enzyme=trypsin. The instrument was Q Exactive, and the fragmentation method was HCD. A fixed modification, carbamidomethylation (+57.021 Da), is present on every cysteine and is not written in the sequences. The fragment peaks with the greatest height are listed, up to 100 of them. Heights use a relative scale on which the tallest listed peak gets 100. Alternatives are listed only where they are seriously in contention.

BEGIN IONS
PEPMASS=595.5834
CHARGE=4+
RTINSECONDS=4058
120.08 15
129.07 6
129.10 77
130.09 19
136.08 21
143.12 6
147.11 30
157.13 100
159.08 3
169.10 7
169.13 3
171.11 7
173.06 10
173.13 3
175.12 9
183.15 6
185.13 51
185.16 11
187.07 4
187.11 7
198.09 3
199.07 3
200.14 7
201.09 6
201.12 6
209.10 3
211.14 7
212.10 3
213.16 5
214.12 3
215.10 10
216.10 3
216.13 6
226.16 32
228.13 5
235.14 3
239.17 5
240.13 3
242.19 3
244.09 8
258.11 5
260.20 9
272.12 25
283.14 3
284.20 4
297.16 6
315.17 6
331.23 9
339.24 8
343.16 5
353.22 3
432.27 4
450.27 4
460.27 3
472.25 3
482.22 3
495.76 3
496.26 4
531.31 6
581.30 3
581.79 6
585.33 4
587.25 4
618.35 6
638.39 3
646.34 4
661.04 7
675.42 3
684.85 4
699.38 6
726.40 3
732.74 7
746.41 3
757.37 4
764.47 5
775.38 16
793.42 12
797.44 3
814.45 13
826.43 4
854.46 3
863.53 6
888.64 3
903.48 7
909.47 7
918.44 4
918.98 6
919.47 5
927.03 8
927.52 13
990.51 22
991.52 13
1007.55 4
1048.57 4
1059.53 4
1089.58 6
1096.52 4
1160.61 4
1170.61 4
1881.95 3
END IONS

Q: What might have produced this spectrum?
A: ALVDGAPKPLKEAVSKEDAEAIK
Confidence: high, 99%

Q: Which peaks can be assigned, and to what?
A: 129.10: y1-H2O+, 130.09: y1-NH3+, 147.11: y1+, 157.13: a2+, 185.13: b2+, 242.19: y2-H2O+, 244.09: int(DGA), 260.20: y2+, 272.12: int(VDG), 284.20: b3+, 331.23: y3+, 339.24: int(KPL), 343.16: int(VDGA), 460.27: y4+, 495.76: y9++, 531.31: y5+, 618.35: y17+++, 638.39: int(PLKEAV), 646.34: y6+, 661.04: y19+++, 699.38: y20+++, 757.37: y7-H2O+, 775.38: y7+, 814.45: y15++, 903.48: y8+, 927.03: y17++, 927.52: y17++ iso1, 990.51: y9+, 1048.57: y20++, 1089.58: y10+, 1160.61: y11+